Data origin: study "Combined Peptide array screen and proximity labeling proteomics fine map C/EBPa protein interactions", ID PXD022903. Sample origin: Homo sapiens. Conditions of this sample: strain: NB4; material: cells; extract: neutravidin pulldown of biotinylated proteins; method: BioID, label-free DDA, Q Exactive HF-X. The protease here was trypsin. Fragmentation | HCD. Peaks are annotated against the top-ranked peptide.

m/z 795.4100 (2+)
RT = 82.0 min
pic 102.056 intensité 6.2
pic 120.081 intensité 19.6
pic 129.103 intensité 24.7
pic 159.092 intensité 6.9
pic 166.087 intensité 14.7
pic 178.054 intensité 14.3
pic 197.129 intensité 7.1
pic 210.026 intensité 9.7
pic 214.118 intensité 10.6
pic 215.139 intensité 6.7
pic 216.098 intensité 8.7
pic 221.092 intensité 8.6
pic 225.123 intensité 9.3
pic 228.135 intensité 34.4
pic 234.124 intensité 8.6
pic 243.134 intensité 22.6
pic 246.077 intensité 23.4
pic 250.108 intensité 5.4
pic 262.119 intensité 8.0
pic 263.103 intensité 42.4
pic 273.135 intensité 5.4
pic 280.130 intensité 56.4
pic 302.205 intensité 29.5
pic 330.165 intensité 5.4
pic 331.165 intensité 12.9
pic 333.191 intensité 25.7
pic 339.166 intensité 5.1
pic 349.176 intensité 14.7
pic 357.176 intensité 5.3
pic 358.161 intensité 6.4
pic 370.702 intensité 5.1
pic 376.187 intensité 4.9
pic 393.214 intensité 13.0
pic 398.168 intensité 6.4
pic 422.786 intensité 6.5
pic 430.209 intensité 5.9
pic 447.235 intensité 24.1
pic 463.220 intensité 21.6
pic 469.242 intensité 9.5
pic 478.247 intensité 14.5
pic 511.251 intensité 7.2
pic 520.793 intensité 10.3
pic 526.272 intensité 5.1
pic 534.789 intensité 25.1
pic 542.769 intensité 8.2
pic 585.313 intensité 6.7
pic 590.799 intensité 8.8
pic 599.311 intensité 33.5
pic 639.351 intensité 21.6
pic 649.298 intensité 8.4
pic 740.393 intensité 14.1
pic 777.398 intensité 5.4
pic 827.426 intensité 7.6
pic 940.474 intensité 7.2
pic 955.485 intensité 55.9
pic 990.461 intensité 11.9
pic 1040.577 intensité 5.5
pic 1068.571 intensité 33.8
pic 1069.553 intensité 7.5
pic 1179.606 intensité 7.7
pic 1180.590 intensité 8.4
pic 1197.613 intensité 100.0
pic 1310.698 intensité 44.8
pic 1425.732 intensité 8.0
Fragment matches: 102.056 -> immonium E; 120.081 -> immonium F; 166.087 -> y1; 197.129 -> int. IT-H2O; 215.139 -> int. IT; 216.098 -> int. SQ; 225.123 -> int. LE-H2O; 228.135 -> int. IN; 243.134 -> int. LE; 262.119 -> y2-H2O; 263.103 -> y2-NH3; 280.130 -> y2; 330.165 -> int. DIT; 339.166 -> int. EIN-H2O; 357.176 -> int. EIN; 370.702 -> b7^2+; 376.187 -> y3-NH3; 393.214 -> y3; 398.168 -> int. PAND; 469.242 -> b9-H2O^2+; 478.247 -> b9^2+; 511.251 -> int. PANDI; 534.789 -> b10^2+; 590.799 -> b11-NH3^2+; 599.311 -> b11^2+; 639.351 -> b6; 740.393 -> b7; 827.426 -> b8; 955.485 -> b9; 1040.577 -> a10; 1068.571 -> b10; 1180.590 -> b11-NH3; 1197.613 -> b11; 1310.698 -> b12
Top hit: KPANDITSQLEINF (0.99)
Calculated mass: 1588.8097 Da | Precursor error: -2.7 ppm | Intensity explained: 66% | Backbone bonds with an ion: 8 of 13 | Observed mass: 1588.805 Da | Residues whose order the peaks leave open: K1-I6